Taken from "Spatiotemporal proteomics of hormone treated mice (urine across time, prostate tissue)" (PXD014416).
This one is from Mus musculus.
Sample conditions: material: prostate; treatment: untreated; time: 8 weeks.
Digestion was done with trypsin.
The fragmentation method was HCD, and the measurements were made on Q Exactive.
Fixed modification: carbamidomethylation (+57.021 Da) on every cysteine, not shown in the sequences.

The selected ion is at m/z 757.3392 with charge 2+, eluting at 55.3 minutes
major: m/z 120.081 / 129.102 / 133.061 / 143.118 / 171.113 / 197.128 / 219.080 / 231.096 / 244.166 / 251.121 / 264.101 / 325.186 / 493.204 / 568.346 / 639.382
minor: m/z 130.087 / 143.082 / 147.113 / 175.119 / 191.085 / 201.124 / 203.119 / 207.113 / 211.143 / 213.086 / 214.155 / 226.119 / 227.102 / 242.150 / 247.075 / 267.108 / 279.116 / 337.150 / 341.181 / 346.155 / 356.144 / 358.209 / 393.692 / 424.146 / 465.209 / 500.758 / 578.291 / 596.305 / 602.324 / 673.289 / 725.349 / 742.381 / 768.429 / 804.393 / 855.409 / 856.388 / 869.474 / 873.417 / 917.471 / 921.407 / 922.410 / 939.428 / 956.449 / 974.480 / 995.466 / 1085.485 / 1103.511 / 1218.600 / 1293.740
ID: QLNKEEMTEFMN [confident, 99%]
Modified residues: none
Matched intensity: 31%
Bond coverage: 7 of 11
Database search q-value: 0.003
Source protein: Probasin (Pbsn, O08976)
Protein's organism: Mus musculus
Measured neutral mass: 1512.664 Da
Annotation: 120.081 (Imm-F); 133.061 (y1+); 264.101 (y2+); 214.155 (a2+); 725.349 (b6-NH3+); 596.305 (b5-NH3+); 242.150 (b2+); 1085.485 (b9-H2O+); 247.075 (y2-NH3+); 856.388 (b7-NH3+); 1103.511 (b9+); 742.381 (b6+); 956.449 (b8-H2O+); 855.409 (b7-H2O+); 873.417 (b7+); 974.480 (b8+)